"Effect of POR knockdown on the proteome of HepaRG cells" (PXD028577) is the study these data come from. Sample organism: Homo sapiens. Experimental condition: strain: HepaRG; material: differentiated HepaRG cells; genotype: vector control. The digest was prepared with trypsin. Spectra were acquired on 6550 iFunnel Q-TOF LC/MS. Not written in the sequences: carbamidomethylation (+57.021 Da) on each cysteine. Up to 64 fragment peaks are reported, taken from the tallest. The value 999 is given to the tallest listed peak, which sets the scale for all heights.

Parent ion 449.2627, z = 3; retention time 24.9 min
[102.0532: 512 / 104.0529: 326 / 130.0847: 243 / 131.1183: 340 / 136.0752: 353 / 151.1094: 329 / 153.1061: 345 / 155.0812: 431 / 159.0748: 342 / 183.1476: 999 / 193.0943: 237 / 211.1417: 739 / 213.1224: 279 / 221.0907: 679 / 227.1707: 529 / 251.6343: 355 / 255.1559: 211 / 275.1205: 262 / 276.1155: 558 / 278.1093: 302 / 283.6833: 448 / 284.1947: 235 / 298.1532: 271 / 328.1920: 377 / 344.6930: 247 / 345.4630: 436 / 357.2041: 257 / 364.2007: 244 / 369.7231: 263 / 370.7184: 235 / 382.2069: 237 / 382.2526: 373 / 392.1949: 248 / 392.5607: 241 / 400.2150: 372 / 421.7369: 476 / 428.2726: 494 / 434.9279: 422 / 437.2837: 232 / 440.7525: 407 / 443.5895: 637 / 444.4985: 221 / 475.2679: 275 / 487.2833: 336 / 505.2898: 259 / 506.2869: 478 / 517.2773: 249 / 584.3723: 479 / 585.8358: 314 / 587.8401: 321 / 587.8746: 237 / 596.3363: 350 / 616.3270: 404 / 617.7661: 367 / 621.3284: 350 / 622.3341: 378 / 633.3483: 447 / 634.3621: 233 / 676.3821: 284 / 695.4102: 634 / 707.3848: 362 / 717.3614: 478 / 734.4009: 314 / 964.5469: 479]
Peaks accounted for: 130.08 is y1-NH3, 159.07 is b2, 382.21 is b4-H2O, 400.22 is b4, 443.59 is precursor-NH3+++, 487.28 is y5-H2O, 505.29 is y5, 585.84 is y11-NH3++, 616.33 is y6-NH3, 633.35 is y6, 695.41 is b7-H2O, 717.36 is y7-NH3, 734.40 is y7
Likeliest peptide: GTIQVITQGTSLK, 90%
Modifications: none
Theoretical neutral mass: 1344.7613 Da
Mass error: +3.7 ppm
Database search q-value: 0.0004
Measured neutral mass: 1344.766 Da
Order not shown by the fragments: G1-T2, I3-Q4, V5-I6, G9-K13